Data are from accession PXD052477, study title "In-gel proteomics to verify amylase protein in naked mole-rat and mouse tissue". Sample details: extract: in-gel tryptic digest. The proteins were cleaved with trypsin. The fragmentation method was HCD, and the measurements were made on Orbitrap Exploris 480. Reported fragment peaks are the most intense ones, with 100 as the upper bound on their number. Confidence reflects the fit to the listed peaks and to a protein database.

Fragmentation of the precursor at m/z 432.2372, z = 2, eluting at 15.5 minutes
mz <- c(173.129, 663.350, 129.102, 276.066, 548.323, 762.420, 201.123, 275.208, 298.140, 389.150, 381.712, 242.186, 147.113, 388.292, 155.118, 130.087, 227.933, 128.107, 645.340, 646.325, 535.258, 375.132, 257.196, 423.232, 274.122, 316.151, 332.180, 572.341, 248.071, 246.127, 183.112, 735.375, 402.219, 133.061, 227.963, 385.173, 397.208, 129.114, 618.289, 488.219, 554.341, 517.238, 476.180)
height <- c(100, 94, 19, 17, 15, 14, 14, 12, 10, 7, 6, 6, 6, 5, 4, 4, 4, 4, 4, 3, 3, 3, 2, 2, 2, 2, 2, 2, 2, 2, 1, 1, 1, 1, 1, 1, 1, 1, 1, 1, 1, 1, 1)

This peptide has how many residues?
Residues: 7.

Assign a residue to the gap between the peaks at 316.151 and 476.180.
The gap is 160.029, which matches cysteine (C) with carbamidomethylation, residue mass 160.031.

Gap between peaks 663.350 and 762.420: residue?
The gap equals 99.070 and corresponds to valine (V), which has a residue mass of 99.068.

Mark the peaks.
y1 147.113; y2 275.208; y3 388.292; y4 548.323; y5 663.350; y5++ 332.180; y6 762.420; y6++ 381.712; b2 201.123; b3 316.151; b4 476.180; y1-H2O 129.102; y1-NH3 130.087; y2-H2O 257.196; y5-H2O 645.340; y5-NH3 646.325; b2-H2O 183.112; b3-H2O 298.140; a2 173.129; parent-H2O++ 423.232; int LK 242.186; int C[Carbamidomethyl]L-CO 246.127; int DC[Carbamidomethyl]-CO 248.071; int C[Carbamidomethyl]L 274.122; int DC[Carbamidomethyl] 276.066; int VDC[Carbamidomethyl] 375.132; int DC[Carbamidomethyl]L 389.150; int C[Carbamidomethyl]LK 402.219; int VDC[Carbamidomethyl]L 488.219

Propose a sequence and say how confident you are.
TVDC[Carbamidomethyl]LKK [99%]

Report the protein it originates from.
Calcium/calmodulin-dependent protein kinase type II subunit alpha (Camk2a, P11798, Mus musculus), residues 286 to 292 (not unique: other genes encoding it, 5).